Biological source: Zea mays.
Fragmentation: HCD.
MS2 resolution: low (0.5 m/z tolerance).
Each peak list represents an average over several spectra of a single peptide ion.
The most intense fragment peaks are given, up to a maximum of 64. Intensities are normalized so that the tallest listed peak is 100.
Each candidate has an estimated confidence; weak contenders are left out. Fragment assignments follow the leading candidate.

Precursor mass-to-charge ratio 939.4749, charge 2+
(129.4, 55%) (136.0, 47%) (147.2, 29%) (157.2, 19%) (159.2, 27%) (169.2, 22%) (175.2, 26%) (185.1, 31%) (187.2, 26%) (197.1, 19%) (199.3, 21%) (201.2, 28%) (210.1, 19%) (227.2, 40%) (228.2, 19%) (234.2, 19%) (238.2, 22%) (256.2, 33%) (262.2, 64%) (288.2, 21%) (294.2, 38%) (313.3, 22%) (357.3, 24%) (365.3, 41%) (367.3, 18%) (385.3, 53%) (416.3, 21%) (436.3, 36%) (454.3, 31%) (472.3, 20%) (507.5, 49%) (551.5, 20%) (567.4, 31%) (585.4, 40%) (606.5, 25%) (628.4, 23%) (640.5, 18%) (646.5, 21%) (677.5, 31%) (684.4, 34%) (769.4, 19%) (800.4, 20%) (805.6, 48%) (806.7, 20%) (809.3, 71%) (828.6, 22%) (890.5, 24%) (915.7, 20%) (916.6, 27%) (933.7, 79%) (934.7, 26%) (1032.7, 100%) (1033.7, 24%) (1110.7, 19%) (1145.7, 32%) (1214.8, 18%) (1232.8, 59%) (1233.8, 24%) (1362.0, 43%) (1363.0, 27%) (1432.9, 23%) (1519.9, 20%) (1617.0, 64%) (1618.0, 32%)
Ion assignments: y(1) = 147.2; y(2) = 294.2; y(3) = 365.3; y(4) = 436.3; y(5) = 507.5; y(6) = 606.5; y(7) = 677.5; y(8) = 805.6; y(9) = 933.7; y(10) = 1032.7; y(11) = 1145.7; y(12) = 1232.8; y(13) = 1362.0; y(14) = 1432.9; y(15) = 1519.9; y(16) = 1617.0; y(16)++ = 809.3; b(2) = 262.2; b(6) = 646.5; y(9)-NH3 = 916.6; y(12)-H2O = 1214.8; b(6)-H2O = 628.4; b(8)-H2O = 828.6; a(2) = 234.2; y(8) 13C = 806.7; y(9) 13C = 934.7; y(10) 13C = 1033.7; y(12) 13C = 1233.8; y(13) 13C = 1363.0; y(16) 13C = 1618.0
Call: TC[+57.0215]PSAESLVQQAVAAAFK [99%]
PTMs: carbamidomethylation on C2
Chemical formula: C81H132N22O27S
Backbone bonds with an ion: 16 of 17
Residues whose order the peaks leave open: T1-C2